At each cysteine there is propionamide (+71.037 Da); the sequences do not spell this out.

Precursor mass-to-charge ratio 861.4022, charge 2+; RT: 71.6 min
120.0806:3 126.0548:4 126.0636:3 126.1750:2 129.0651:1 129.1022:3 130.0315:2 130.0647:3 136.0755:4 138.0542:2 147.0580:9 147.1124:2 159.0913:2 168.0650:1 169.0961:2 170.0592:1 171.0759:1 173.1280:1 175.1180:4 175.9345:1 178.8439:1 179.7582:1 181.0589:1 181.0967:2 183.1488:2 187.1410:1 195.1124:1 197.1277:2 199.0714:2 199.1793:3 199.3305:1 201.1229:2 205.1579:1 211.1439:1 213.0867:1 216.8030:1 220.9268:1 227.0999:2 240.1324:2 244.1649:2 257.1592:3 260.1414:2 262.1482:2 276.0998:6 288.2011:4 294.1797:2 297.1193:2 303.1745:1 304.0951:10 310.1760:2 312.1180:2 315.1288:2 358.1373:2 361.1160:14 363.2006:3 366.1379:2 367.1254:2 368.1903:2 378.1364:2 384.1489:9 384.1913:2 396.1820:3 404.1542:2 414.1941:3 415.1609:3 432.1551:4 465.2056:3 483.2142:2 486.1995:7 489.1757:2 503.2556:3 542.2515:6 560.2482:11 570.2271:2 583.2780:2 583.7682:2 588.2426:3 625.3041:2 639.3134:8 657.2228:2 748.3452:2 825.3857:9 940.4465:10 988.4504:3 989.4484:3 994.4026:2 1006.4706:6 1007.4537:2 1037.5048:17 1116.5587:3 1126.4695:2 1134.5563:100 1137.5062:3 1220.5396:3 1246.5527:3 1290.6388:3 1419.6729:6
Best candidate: CEGAGVPPPAFEWYK (prob. 0.99)
Mods: only the fixed ones
Molecular formula: C81H112N18O22S
Monoisotopic mass: 1720.7919 Da
Share of listed intensity explained: 60%
Cleavages seen: 10 of 14
Source protein: Neuronal growth regulator 1 (NEGR1, Q7Z3B1)
Residues: 245-259
Fragment matches:
ion	m/z
imm F	120.0806
internal GA	129.0651
y1-H2O	129.1022
imm Y	136.0755
a1	147.0580
y1	147.1124
imm W	159.0913
internal PA	169.0961
internal PP	195.1124
internal VP	197.1277
a2	276.0998
internal VPP	294.1797
b2	304.0951
y2	310.1760
internal EGAG	315.1288
b3	361.1160
internal PPPA	363.2006
b4	432.1551
b5	489.1757
a6	560.2482
b6-H2O	570.2271
b6	588.2426
y4	625.3041
internal PPPAFE	639.3134
y6-H2O	825.3857
y7	940.4465
y8	1037.5048
y9-H2O	1116.5587
y9	1134.5563
y11	1290.6388

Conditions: Species: Homo sapiens. The protein sample was treated with trypsin for digestion. Fragmentation: HCD; instrument: Q Exactive HF.